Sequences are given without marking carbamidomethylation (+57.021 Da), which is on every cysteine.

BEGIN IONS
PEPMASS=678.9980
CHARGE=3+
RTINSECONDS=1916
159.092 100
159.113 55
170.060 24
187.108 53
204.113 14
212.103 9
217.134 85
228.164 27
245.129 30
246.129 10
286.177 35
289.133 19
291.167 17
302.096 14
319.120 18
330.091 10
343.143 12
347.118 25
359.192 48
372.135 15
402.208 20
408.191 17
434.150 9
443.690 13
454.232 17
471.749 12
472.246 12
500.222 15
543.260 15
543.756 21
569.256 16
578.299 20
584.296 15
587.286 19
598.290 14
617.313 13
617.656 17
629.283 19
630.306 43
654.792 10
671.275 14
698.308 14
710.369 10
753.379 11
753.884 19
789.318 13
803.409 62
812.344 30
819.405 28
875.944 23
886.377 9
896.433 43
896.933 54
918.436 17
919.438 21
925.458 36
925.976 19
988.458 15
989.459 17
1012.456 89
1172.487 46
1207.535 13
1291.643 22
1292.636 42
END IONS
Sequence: FPPNCKPYIDPQGICTK (90%)
Modified residues: only the fixed ones
Formula: C91H139N23O26S2
Theoretical neutral mass: 2033.9703 Da
Mass error: +0.9 ppm
Share of listed intensity explained: 17%
Bond coverage: 7 of 16
Organism: Equus caballus
Residues the ladder does not order: F1-P2, P3-C5, P7-I9, P11-Q12, G13-I14, C15-K17
Ion assignments:
m/z 217.134: a2
m/z 803.409: y7
m/z 245.129: b2
m/z 1291.643: y11
m/z 402.208: y7²⁺
m/z 578.299: y5
m/z 408.191: y3
m/z 918.436: y8
m/z 710.369: y12²⁺
Further peaks fit a co-eluting peptide: WCSLNEDYSGK, 2+, precursor 679.79. Ions: y3 291.167, b2 347.118, b3 434.150, y4 454.232, y5 569.256, y7 812.344, y9 1012.456, y10 1172.487

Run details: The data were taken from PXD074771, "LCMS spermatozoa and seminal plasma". The sample was taken from Equus caballus. Recorded for this sample: material: seminal plasma. Proteolysis was carried out with trypsin. The instrument in this experiment was Q Exactive HF; ions were fragmented by HCD.